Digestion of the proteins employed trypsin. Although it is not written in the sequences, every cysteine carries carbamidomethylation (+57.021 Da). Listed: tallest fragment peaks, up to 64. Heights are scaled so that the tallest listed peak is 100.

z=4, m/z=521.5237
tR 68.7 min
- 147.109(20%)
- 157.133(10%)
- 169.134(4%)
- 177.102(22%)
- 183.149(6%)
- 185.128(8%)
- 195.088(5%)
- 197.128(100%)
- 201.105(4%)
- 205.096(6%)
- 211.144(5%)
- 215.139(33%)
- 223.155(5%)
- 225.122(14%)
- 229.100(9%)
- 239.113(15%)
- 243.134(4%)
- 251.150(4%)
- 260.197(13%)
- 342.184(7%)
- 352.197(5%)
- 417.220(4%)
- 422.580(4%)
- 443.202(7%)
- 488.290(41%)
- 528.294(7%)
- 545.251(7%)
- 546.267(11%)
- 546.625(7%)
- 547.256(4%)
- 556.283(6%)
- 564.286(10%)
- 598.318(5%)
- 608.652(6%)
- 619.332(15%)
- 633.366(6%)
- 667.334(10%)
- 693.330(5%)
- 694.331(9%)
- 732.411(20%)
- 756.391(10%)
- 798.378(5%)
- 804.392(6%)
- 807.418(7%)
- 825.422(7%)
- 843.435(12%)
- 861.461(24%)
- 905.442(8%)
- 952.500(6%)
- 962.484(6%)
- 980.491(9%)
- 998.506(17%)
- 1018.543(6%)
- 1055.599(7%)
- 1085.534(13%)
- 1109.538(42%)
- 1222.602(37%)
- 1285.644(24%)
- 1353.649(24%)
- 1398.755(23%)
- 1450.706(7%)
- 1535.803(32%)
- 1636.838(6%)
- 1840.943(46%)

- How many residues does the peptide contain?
  Length: 18 residues.

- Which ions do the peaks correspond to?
  177.102	internal GF-CO
201.105	internal MP-CO
205.096	internal GF
215.139	a2
223.155	internal HI-CO
225.122	b2-H2O
229.100	internal MP
239.113	internal TH
243.134	b2
251.150	internal HI
260.197	y2
342.184	internal LMP
352.197	internal THI
443.202	internal GFTH
488.290	y4
619.332	y5
667.334	b12-H2O^2
732.411	y6
843.435	y7-H2O
861.461	y7
980.491	y8-H2O
998.506	y8
1085.534	y9
1222.602	b11
1285.644	y11
1398.755	y12
1535.803	y13
1636.838	y14
1840.943	y16

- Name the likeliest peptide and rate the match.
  {"EIGFTHISLSHELMPMIK": 0.99}
Looks chimeric with: HM(+15.99)IFPLLEFNAGR, charge 3, m/z 520.94; its peaks: y4 417.220, b4 545.251, y5 564.286, y6 693.330